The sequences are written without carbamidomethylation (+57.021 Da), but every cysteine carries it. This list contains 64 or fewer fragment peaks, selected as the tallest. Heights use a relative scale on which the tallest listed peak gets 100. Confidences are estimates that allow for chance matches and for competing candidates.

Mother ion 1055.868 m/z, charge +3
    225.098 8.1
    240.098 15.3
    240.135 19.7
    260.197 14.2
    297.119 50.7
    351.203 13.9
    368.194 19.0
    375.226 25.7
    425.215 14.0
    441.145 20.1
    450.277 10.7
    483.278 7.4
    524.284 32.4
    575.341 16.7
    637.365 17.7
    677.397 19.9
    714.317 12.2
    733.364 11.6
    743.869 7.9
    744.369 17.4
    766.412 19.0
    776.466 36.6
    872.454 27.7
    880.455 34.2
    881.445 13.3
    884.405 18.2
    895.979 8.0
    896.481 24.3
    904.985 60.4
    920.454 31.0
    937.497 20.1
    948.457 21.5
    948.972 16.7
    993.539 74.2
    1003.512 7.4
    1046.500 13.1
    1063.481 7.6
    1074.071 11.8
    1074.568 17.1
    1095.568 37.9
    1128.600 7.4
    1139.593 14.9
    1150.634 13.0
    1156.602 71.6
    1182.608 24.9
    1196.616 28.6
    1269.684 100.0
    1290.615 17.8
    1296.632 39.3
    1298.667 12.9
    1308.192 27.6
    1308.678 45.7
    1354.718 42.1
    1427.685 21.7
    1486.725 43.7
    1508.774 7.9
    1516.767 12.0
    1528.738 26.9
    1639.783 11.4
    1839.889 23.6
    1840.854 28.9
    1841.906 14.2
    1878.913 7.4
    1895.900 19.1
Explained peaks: 260.20 = y2 +IK, 375.23 = y3 +D, 575.34 = y5 +TV, 937.50 = y8 +FNT, 1095.57 = y10 +GT, 1182.61 = y11 +S, 1296.63 = y12 +N, 1427.69 = y13 +M, 1528.74 = y14 +T, 1895.90 = y18, 948.46 = y18^2, 425.22 = b4, 524.28 = b5 +V, 637.37 = b6 +I, 766.41 = b7 +E, 880.46 = b8 +N, 993.54 = b9 +I, 1156.60 = b10 +Y, 1269.68 = b11 +L, 1639.78 = y15-NH3, 1878.91 = y18-NH3, 1128.60 = a10, 240.14 = internal PAA, 368.19 = internal PAAQ
Top candidate: VSTHVIENIYLPAAQTMNSGTFNTTVDIK as its M+1 isotope
Reliability: high, 90%
PTMs: none
Theoretical neutral mass: 3163.5860 Da
From protein: Dynamin-like GTPase OPA1, mitochondrial (OPA1, O60313)
Location: 628-656
Neutral mass: 3164.582 Da (M+1 peak)
Residues whose order the peaks leave open: V1-H4, P12-Q15, G20-T21, F22-T24, T25-V26, I28-K29

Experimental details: The sample was taken from Homo sapiens. Experimental condition: run type: fraction series; strain: Hep3B; material: cells; health: hepatocellular carcinoma; method: Q Exactive, data-dependent LC-MS/MS; fraction: fraction 15. Dissociation method: HCD.